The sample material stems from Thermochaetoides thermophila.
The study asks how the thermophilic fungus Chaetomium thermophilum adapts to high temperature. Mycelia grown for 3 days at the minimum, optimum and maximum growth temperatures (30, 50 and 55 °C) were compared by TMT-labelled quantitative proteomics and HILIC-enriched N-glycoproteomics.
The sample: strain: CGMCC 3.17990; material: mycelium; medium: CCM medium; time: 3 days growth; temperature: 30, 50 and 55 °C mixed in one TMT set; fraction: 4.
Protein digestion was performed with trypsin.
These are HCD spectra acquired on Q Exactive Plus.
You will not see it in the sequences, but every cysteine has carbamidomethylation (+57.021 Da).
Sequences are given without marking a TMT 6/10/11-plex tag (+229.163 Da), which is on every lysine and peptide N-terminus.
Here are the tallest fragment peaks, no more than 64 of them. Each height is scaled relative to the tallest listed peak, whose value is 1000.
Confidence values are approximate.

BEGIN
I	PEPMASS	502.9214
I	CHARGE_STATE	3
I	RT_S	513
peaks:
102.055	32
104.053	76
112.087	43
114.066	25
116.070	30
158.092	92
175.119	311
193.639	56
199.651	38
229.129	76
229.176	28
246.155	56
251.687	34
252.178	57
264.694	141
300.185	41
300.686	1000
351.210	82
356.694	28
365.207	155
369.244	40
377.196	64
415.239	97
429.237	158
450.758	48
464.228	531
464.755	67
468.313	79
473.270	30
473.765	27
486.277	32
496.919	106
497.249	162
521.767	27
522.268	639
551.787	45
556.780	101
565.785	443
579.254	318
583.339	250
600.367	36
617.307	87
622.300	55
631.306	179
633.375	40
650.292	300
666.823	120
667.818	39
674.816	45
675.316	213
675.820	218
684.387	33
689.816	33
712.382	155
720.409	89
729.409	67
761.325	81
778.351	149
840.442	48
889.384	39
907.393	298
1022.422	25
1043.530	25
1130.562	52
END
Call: RVDEQADSMAR
How sure: 0.99
Modifications: only the fixed ones; Share of listed intensity explained: 80%; Bonds covered: 10 of 10; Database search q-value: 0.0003; From protein: Trehalose synthase-like protein (CTHT_0019540, G0S338); Protein's organism: Chaetomium thermophilum; Order taken from the database: none
Peak assignments: 300.686 is b3++ | 522.268 is b7++ | 464.228 is y4 | 565.785 is b8++ | 579.254 is y5 | 175.119 is y1 | 650.292 is y6 | 907.393 is y8 | 583.339 is b3-NH3 | 631.306 is b9++ | 497.249 is parent-NH3+++ | 429.237 is b5++ | 712.382 is b4-NH3 | 365.207 is b4++ | 778.351 is y7 | 666.823 is b10++ | 496.919 is parent-H2O+++ | 556.780 is b8-H2O++ | 158.092 is y1-NH3 | 761.325 is y7-NH3 | 468.313 is b2-NH3 | 104.053 is immonium M | 229.129 is y2-NH3 | 729.409 is b4 | 464.755 is b6++ | 377.196 is y3 | 193.639 is b1++ | 246.155 is y2 | 622.300 is b9-H2O++ | 1130.562 is b8 | 840.442 is b5-NH3 | 112.087 is immonium R-NH3 | 889.384 is y8-H2O | 600.367 is b3 | 102.055 is immonium E | 356.694 is b4-NH3++ | 1043.530 is b7 | 1022.422 is y9